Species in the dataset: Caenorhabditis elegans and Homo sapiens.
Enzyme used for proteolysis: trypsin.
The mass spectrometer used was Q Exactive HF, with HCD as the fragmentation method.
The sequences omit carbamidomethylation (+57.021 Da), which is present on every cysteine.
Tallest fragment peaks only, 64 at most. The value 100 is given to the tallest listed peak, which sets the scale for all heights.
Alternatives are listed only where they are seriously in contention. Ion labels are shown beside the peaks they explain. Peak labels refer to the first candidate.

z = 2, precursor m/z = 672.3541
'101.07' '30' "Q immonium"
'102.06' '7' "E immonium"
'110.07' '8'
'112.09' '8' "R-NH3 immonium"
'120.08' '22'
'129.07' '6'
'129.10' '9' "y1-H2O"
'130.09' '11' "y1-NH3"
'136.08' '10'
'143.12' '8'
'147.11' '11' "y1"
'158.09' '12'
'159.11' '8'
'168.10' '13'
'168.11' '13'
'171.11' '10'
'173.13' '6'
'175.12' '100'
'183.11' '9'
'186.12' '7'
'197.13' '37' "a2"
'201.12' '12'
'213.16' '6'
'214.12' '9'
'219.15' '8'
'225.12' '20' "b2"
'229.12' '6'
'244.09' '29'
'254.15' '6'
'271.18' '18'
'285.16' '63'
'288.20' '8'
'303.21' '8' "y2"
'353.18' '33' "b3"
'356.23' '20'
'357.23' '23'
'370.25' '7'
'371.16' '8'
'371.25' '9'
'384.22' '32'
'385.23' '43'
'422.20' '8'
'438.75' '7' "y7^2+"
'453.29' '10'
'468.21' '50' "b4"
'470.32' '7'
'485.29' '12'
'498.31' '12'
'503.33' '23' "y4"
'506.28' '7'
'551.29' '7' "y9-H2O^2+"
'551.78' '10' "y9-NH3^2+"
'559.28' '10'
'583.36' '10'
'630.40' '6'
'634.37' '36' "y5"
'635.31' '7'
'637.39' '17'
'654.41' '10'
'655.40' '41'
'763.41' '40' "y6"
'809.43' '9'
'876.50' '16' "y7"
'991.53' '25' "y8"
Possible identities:
1. [-17.0265]-QIQDLEMSLRK (very strong)
Error: +1.6 ppm
Explained intensity: 35%
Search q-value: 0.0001
Protein match: Myosin-4 (unc-54, P02566)
Protein positions: 962-972
Species: Caenorhabditis elegans
Precursor neutral mass: 1342.694 Da